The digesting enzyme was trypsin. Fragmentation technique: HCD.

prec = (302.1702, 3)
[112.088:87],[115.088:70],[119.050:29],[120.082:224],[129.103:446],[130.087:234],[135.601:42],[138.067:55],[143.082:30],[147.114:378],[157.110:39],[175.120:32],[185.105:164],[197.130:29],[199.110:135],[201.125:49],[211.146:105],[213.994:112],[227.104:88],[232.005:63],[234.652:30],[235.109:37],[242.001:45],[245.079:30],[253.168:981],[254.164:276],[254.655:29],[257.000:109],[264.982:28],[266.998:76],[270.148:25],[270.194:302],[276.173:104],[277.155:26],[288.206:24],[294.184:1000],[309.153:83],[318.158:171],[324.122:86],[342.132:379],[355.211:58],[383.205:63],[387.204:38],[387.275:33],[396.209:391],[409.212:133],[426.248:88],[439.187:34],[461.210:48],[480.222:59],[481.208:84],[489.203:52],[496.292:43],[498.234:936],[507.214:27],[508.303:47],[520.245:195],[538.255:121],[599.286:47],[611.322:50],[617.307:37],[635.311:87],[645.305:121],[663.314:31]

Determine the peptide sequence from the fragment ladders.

Precursor at m/z 302.1702 and 3+, hence neutral mass 903.489 Da.

y ladder from the C-terminus, baseline water + proton = 19.018:
y1 147.114: +128.096 = K
y2 294.184: +147.070 = F
y3 409.212: +115.028 = D
y4 538.255: +129.043 = E
y5 635.311: +97.056 = P
The last y ion falls 269.19 short of MH+, which corresponds to tentatively L/I + R, order unknown

b series, read from the N-terminus, beginning at a proton (1.007):
b2 270.194: +269.187 = tentatively L/I + R, order unknown
b4 496.292: +226.098 = tentatively E + P, order unknown
b5 611.322: +115.030 = D
Mass difference, last b ion to MH+ minus H2O: 275.16 = tentatively F + K, order unknown

Together the steps give [gap 269.187]PEDFK, with each open stretch written as its mass.

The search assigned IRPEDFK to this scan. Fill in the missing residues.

IR accounts for the 269.187 gap (calc. 269.185).
Its calculated mass is 903.481 Da, and the precursor gives 903.489.

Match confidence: almost certain
Identified fragments: 294.184 [y2]; 253.168 [b2-NH3]; 498.234 [internal RPED]; 129.103 [y1-H2O]; 396.209 [y6++]; 342.132 [internal PED]; 147.114 [y1]; 270.194 [b2]; 254.164 [internal RP]; 130.087 [y1-NH3]; 120.082 [F immonium]; 520.245 [y4-H2O]; 318.158 [y5++]; 199.110 [internal PE-CO]; 409.212 [y3]; 538.255 [y4]; 276.173 [y2-H2O]; 227.104 [internal PE]; 635.311 [y5]; 112.088 [R-NH3 immonium]; 324.122 [internal PED-H2O]; 309.153 [y5-H2O++]; 383.205 [internal RPE]; 489.203 [internal PEDF]; 611.322 [b5]; 496.292 [b4]; 135.601 [b2++]; 387.204 [y6-H2O++]; 175.120 [b3-H2O++]; 245.079 [internal ED]; 277.155 [y2-NH3]